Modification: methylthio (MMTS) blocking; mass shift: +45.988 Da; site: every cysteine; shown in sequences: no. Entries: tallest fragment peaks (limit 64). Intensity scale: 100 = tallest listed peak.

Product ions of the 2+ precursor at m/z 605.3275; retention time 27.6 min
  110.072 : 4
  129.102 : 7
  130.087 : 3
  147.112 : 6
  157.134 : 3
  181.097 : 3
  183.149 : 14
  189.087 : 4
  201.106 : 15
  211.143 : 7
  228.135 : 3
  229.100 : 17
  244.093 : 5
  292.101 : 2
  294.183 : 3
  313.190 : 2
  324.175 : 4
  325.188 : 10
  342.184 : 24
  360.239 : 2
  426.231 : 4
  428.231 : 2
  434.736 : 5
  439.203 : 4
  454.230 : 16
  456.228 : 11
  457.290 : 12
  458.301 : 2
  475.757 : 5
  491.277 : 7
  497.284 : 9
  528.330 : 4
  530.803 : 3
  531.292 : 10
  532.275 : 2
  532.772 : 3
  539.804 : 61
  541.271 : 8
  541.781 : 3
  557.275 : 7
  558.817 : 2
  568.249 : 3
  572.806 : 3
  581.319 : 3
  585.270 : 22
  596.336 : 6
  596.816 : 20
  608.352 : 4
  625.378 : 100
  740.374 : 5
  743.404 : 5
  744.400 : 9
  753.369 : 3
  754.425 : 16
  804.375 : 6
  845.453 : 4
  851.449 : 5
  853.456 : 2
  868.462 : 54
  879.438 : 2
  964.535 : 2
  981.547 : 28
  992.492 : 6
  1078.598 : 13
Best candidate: MPINEPAPGRK
Assignment confidence: 99%
Runners-up: n/a
PTMs: none
Formula: C52H88N16O15S
Theoretical neutral mass: 1208.6336 Da
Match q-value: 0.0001
Protein match: 4-hydroxyphenylpyruvate dioxygenase (Hpd, P32755)
Residues: 238-248
Observed mass: 1208.640 Da
Order not fixed by the main ion series: G9-R10
Peak annotations:
* 129.102 = y1-H2O+
* 130.087 = y1-NH3+
* 147.112 = y1+
* 183.149 = internal PI-CO
* 201.106 = a2+
* 211.143 = internal PI
* 228.135 = internal IN
* 229.100 = b2+
* 244.093 = internal NE
* 313.190 = y6++
* 324.175 = b3-H2O+
* 325.188 = internal PIN
* 342.184 = b3+
* 360.239 = y3+
* 428.231 = a4+
* 434.736 = y8++
* 439.203 = b4-NH3+
* 454.230 = internal PINE
* 456.228 = b4+
* 457.290 = y4+
* 491.277 = y9++
* 528.330 = y5+
* 530.803 = y10-H2O++
* 531.292 = y10-NH3++
* 532.275 = b10++
* 532.772 = b10++ 13C
* 539.804 = y10++
* 557.275 = a5+
* 568.249 = b5-NH3+
* 585.270 = b5+
* 596.816 = precursor-NH3++
* 608.352 = y6-NH3+
* 625.378 = y6+
* 753.369 = b7+
* 754.425 = y7+
* 868.462 = y8+
* 981.547 = y9+
* 1078.598 = y10+

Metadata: Taxonomy: Rattus norvegicus. Liver powder solubilised in 1% SDS, reduced with TCEP, alkylated with MMTS, SP4 cleanup, Lys-C/trypsin digestion, C18 desalting; 50 cm C18 nanoLC, 120 min gradient, Orbitrap Exploris 480 DDA with FAIMS (-40/-60 V). The sample: strain: BXH6 recombinant inbred; material: liver; genotype: wild type. Proteins were subjected to digestion with trypsin. Acquisition details: instrument Orbitrap Exploris 480, fragmentation HCD.